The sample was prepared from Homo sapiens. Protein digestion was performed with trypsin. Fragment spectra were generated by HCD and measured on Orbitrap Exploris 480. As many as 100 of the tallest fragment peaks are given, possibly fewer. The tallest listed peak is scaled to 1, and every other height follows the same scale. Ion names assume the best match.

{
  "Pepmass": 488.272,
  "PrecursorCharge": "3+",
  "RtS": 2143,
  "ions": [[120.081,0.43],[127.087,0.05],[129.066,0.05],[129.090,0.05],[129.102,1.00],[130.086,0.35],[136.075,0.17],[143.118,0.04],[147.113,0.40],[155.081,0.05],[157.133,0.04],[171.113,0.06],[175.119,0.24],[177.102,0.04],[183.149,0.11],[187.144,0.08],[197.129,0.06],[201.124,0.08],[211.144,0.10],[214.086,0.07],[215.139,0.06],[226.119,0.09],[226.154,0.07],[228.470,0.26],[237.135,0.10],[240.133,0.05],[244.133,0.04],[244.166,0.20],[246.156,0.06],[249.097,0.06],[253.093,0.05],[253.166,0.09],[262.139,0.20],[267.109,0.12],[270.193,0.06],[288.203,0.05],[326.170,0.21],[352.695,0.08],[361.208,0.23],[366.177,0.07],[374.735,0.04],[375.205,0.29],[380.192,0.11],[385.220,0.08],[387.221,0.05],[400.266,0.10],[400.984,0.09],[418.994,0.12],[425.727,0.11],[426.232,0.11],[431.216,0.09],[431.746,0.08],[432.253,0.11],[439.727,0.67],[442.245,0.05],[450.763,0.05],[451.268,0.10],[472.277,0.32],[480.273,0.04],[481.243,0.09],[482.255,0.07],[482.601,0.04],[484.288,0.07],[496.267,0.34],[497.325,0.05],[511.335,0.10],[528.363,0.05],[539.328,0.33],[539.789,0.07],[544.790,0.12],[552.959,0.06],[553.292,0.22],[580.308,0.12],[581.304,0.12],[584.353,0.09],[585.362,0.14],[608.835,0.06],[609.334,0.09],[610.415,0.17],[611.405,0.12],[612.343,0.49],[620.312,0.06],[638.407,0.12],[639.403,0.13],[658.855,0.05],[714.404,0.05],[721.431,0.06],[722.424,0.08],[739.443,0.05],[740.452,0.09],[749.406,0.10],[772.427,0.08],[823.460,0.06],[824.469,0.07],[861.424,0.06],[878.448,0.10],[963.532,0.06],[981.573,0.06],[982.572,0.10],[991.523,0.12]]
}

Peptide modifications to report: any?
None to report.

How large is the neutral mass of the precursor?
1461.794 Da, from (m/z − 1.00728) × 3.

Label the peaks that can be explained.
147.11 y1 +K; 262.14 y2 +D; 472.28 y4 +PL; 585.36 y5 +L; 714.40 y6 +E; 426.23 y7^2 +H; 539.79 y9^2 +VQ; 270.19 b2 +IR; 385.22 b3 +D; 484.29 b4 +V; 612.34 b5 +Q; 749.41 b6 +H; 375.21 b6^2; 878.45 b7 +E; 439.73 b7^2; 991.52 b8 +L; 496.27 b8^2; 544.79 b9^2 +P; 658.86 b11^2 +LD; 129.10 y1-H2O; 130.09 y1-NH3; 244.13 y2-H2O; 253.17 b2-NH3; 127.09 b2-NH3^2; 861.42 b7-NH3; 431.22 b7-NH3^2; 584.35 a5; 963.53 a8; 482.60 prec-NH3^3; 326.17 int. PLD; 380.19 int. HEL

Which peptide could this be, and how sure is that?
IRDVQHELPLDK (99%)
Further peaks fit a co-eluting peptide: IRPTAVTLEHVPK (3+, m/z 487.62): 244.17 y2; 539.33 b5; 609.33 y5; 722.42 y6; 739.44 b7; 981.57 b9